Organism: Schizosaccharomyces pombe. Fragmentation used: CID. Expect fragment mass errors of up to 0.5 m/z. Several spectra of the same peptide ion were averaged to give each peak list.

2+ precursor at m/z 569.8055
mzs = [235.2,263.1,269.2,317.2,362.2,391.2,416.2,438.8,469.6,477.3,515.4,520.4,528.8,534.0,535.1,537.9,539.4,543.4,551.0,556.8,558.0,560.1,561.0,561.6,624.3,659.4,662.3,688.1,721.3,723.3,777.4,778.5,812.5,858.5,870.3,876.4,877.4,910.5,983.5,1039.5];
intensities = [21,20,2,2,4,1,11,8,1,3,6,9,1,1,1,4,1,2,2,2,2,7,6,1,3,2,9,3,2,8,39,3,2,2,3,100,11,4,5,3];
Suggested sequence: VYVDM[Oxidation]RLAR
Conf.: 0.99
Theoretical neutral mass: 1137.5965 Da
Bond coverage: 5 of 8
Source protein: Uncharacterized kinase C24B10.02c (SPCC24B10.02c, Q9P7K3)
Residues: 132-140
Order taken from the database: R6-R9
Fragment assignments:
- a2, 235.2
- b2, 263.1
- b3, 362.2
- y7++, 438.8
- b4, 477.3
- y4, 515.4
- y8++, 520.4
- b5, 624.3
- y5, 662.3
- y6, 777.4
- y6 M+1, 778.5
- y7-H2O, 858.5
- y7, 876.4
- y7 M+1, 877.4
- y8, 1039.5